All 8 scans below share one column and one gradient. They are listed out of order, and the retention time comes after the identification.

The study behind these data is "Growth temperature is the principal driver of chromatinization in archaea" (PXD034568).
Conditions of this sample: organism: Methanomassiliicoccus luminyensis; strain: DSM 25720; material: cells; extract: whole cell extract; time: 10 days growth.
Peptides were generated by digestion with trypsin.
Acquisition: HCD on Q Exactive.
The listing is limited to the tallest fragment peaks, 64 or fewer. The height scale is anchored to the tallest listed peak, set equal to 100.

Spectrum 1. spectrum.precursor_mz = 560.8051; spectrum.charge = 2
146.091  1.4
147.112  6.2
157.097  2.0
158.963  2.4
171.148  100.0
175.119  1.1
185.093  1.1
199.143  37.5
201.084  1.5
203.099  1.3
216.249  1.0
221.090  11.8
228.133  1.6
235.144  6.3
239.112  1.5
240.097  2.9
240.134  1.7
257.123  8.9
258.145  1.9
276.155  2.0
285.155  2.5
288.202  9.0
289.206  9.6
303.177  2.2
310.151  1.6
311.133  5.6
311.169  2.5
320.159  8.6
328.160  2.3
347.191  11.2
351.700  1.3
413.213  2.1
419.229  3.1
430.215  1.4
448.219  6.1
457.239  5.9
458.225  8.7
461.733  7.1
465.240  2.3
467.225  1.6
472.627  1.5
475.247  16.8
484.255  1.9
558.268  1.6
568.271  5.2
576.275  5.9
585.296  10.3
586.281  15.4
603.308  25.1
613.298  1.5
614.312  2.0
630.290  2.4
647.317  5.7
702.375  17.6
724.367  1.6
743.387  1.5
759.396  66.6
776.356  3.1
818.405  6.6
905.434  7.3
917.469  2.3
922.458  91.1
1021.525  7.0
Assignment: VVYGVQQAEK
How sure: 0.99
Peaks accounted for:
171.148,a2
922.458,y8
759.396,y7
199.143,b2
603.308,y5
702.375,y6
475.247,y4
586.281,y5-NH3
221.090,internal-YG
347.191,y3
585.296,y5-H2O
257.123,internal-QQ
458.225,y4-NH3
320.159,internal-VYG
905.434,y8-NH3
461.733,y8++
1021.525,y9
147.112,y1
448.219,internal-YGVQ
457.239,y4-H2O
419.229,b4
285.155,internal-GVQ
328.160,internal-QQA
413.213,internal-GVQQ
276.155,y2
157.097,internal-GV
258.145,y2-H2O
228.133,internal-VQ
201.084,internal-AE
Retention time: 52.0 min

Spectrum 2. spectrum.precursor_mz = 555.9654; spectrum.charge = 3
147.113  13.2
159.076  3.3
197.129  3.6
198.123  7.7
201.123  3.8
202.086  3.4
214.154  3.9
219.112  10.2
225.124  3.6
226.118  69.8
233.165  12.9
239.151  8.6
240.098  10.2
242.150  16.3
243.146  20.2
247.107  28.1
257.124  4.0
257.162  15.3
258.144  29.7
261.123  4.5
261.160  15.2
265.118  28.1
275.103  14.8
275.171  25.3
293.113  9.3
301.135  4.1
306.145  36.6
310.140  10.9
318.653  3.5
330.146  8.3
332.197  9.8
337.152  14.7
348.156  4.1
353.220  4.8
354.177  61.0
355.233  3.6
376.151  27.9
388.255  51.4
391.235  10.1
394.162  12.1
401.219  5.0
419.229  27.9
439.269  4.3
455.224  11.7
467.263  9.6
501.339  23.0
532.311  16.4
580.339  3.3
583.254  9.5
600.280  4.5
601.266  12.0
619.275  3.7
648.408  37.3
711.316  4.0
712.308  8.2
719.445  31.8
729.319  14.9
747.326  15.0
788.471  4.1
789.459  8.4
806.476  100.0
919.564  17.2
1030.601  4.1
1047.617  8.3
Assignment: EYTPQQISAFILQK
How sure: 0.99
Peaks accounted for:
806.476,y7
226.118,internal-PQ
354.177,internal-PQQ
388.255,y3
648.408,y5
306.145,internal-SAF
719.445,y6
258.144,y2-NH3
265.118,a2
419.229,internal-ISAF
376.151,b3-H2O
275.171,y2
501.339,y4
919.564,y8
242.150,internal-QI
257.162,y2-H2O
261.160,internal-FI
747.326,b6
729.319,b6-H2O
275.103,b2-H2O
147.113,y1
233.165,internal-FI-CO
394.162,b3
601.266,b5-H2O
455.224,internal-TPQQ
219.112,internal-AF
332.197,internal-AFI
467.263,internal-PQQI
293.113,b2
1047.617,y9
198.123,internal-PQ-CO
1030.601,y9-NH3
788.471,y7-H2O
257.124,internal-QQ
214.154,internal-QI-CO
201.123,internal-IS
619.275,b5
355.233,internal-ILQ
159.076,internal-SA
Retention time: 125.8 min

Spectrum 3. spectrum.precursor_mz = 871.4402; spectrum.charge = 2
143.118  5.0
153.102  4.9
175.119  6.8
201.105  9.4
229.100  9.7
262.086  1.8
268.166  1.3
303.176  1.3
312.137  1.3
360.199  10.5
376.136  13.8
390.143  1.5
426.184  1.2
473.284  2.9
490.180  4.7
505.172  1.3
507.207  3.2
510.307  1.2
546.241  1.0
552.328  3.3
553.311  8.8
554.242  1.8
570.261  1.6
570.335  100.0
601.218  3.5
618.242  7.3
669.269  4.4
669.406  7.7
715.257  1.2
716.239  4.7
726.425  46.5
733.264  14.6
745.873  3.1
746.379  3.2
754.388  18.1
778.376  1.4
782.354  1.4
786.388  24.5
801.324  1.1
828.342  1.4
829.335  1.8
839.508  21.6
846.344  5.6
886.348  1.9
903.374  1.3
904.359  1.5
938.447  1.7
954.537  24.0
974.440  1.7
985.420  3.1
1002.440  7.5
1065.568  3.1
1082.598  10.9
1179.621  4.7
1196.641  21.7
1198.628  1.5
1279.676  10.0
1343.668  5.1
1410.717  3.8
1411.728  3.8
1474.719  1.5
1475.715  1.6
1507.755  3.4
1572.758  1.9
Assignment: GIPMM(+15.99)NQDIGVPLGQR
How sure: 0.98
Peaks accounted for:
570.335,y5
726.425,y7
786.388,y14++
954.537,y9
1196.641,y11
839.508,y8
754.388,y14-CH4SO++
733.264,internal-PMM(+15.99)NQD
376.136,internal-PMM(+15.99)
1082.598,y10
360.199,y3
1279.676,y12-CH4SO
229.100,internal-PM
201.105,internal-PM-CO
553.311,y5-NH3
669.406,y6
618.242,internal-PMM(+15.99)NQ
175.119,y1
1343.668,y12
143.118,a2
153.102,b2-H2O
490.180,internal-PMM(+15.99)N
1179.621,y11-NH3
1411.728,y13-CH4SO isotope
1410.717,y13-CH4SO
1065.568,y10-NH3
473.284,y4
886.348,b8-NH3
262.086,internal-M(+15.99)N
1475.715,y13 isotope
390.143,internal-M(+15.99)NQ
1474.719,y13
268.166,b3
903.374,b8
303.176,y2
505.172,internal-M(+15.99)NQD
546.241,b5
Retention time: 108.1 min

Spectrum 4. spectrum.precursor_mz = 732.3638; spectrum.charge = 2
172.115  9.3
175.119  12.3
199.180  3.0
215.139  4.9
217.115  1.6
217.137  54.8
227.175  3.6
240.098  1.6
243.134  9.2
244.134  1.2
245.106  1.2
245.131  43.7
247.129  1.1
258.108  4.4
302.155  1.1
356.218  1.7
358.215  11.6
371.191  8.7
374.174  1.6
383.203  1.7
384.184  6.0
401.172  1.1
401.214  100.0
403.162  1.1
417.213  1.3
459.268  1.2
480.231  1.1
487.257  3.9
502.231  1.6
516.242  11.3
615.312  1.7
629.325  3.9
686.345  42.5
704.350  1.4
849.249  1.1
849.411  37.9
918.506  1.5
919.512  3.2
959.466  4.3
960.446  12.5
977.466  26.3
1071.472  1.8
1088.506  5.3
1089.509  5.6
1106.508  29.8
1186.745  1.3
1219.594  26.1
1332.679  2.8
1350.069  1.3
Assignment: MLLEQYGLDPER
How sure: 0.99
Peaks accounted for:
401.214,y3
217.137,a2
245.131,b2
686.345,y6
849.411,y7
1106.508,y9
977.466,y8
1219.594,y10
960.446,y8-NH3
175.119,y1
358.215,b3
516.242,y4
243.134,internal-LE
371.191,internal-LEQ
384.184,y3-NH3
1089.509,y9-H2O isotope
1088.506,y9-H2O
215.139,internal-LE-CO
258.108,internal-EQ
959.466,y8-H2O
487.257,b4
629.325,y5
227.175,internal-LL
199.180,internal-LL-CO
1332.679,y11
615.312,b5
383.203,y3-H2O
356.218,internal-LLE
240.098,internal-EQ-H2O
480.231,y8-H2O++
Retention time: 112.4 min

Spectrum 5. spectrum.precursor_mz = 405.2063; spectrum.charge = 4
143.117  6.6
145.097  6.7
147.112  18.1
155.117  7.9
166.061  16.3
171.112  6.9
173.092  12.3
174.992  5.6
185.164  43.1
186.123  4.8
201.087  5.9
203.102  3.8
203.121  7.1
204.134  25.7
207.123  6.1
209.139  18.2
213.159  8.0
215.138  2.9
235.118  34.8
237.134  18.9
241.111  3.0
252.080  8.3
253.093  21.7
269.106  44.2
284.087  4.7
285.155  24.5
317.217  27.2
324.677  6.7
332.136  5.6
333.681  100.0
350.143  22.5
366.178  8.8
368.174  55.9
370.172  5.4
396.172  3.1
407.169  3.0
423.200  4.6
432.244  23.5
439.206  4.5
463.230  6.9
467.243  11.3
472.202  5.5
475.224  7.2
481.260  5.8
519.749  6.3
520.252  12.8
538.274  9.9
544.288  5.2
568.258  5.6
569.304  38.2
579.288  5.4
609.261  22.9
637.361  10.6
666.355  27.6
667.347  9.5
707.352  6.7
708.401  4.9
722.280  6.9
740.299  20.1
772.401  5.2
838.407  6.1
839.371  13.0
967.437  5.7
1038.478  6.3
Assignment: IVMHVAEGDPHDIGK
How sure: 0.99
Peaks accounted for:
333.681,y6++
368.174,internal-VMH
269.106,internal-MH
185.164,a2
569.304,y5
235.118,internal-PH
666.355,y6
317.217,y3
204.134,y2
285.155,y5++
432.244,y4
350.143,internal-DPH
253.093,internal-HD
237.134,internal-HV
209.139,internal-HV-CO
147.112,y1
520.252,internal-PHDIG
173.092,internal-AE-CO
467.243,internal-VMHV
366.178,internal-HDI
213.159,b2
475.224,y9-H2O++
463.230,internal-PHDI
171.112,internal-VA
324.677,y6-H2O++
143.117,internal-VA-CO
519.749,y10++
1038.478,y10
838.407,y8
207.123,internal-PH-CO
201.087,internal-AE
481.260,b4
967.437,y9
186.123,y2-H2O
423.200,internal-HDIG
241.111,internal-MH-CO
407.169,internal-GDPH
Retention time: 58.0 min

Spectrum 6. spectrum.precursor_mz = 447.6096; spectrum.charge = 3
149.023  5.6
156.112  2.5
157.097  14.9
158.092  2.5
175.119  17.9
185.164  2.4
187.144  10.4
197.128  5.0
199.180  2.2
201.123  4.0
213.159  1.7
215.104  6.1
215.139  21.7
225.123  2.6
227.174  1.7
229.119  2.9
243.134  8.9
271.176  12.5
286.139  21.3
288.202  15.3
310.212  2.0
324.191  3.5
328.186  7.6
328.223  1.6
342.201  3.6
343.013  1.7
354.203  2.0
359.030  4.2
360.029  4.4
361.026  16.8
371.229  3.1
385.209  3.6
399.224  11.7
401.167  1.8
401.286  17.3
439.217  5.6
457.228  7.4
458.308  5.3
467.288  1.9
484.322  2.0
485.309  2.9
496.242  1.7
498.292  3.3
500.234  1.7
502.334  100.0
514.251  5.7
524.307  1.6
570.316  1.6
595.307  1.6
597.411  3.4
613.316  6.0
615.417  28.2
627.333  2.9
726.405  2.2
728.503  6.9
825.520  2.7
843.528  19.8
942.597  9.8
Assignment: GVEIVDIITLLR
How sure: 0.99
Peaks accounted for:
502.334,y4
615.417,y5
215.139,internal-IT
286.139,b3
843.528,y7
175.119,y1
401.286,y3
288.202,y2
157.097,b2
271.176,y2-NH3
399.224,b4
187.144,internal-IT-CO
942.597,y8
243.134,internal-EI
328.186,internal-IVD
457.228,internal-EIVD
728.503,y6
215.104,internal-VD
613.316,b6
197.128,internal-IT-H2O
201.123,internal-VE-CO
342.201,internal-VEI
324.191,internal-VEI-H2O
597.411,y5-H2O
498.292,b5
371.229,a4
229.119,internal-VE
485.309,y4-NH3
825.520,y7-H2O
225.123,internal-EI-H2O
158.092,y1-NH3
185.164,internal-IV-CO
726.405,b7
199.180,internal-II-CO
310.212,internal-IIT-H2O
484.322,y4-H2O
227.174,internal-II
213.159,internal-IV
328.223,internal-IIT
595.307,b6-H2O
Retention time: 137.8 min

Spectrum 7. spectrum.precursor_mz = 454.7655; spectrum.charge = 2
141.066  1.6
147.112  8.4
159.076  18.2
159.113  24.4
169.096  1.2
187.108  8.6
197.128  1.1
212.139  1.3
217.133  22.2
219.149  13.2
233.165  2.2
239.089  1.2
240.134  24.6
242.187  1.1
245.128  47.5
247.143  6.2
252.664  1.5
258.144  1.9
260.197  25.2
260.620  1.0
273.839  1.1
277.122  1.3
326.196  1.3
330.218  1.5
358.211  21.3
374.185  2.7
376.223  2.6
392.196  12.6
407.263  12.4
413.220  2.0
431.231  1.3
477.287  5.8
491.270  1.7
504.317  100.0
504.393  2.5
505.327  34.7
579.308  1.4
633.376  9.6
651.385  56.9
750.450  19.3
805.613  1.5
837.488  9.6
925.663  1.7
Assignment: ASVFPFLK
How sure: 0.99
Peaks accounted for:
504.317,y4
651.385,y5
245.128,internal-FP
260.197,y2
240.134,b3-H2O
159.113,internal-SV-CO
217.133,internal-FP-CO
358.211,internal-PFL
750.450,y6
159.076,b2
219.149,internal-VF-CO
392.196,internal-FPF
407.263,y3
837.488,y7
187.108,internal-SV
147.112,y1
247.143,internal-VF
258.144,b3
141.066,b2-H2O
252.664,y4++
326.196,y5++
431.231,internal-SVFP
169.096,internal-SV-H2O
242.187,y2-H2O
Retention time: 119.7 min

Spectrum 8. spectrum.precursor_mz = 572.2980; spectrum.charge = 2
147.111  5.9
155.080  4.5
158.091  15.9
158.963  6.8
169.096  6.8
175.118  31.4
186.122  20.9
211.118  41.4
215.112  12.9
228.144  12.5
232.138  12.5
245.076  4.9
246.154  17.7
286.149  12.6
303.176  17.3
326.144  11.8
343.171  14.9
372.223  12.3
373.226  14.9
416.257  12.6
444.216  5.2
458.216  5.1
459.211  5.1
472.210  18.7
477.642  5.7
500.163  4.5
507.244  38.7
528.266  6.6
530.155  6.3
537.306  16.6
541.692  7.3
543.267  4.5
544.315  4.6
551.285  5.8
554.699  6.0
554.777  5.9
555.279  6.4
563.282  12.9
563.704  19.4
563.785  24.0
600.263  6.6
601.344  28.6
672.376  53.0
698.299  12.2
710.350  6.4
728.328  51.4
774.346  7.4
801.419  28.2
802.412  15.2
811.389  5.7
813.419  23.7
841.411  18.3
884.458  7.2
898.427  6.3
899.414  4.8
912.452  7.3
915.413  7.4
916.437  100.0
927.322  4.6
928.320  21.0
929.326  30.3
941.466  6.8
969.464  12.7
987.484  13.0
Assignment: ARDEAGQIAGR
How sure: 0.99
Peaks accounted for:
916.437,y9
672.376,y7
728.328,b7
211.118,b2-NH3
175.118,y1
601.344,y6
801.419,y8
563.785,prec-NH3++
813.419,a8
472.210,b4
841.411,b8
303.176,y3
158.091,y1-NH3
343.171,b3
563.282,prec-H2O++
215.112,y2-NH3
969.464,b10
416.257,y4
286.149,y3-NH3
232.138,y2
228.144,b2
326.144,b3-NH3
912.452,b9
884.458,a9
528.266,y10-NH3++
600.263,b6
898.427,y9-H2O
444.216,a4
245.076,internal-DE
899.414,y9-NH3
544.315,y5
Retention time: 34.4 min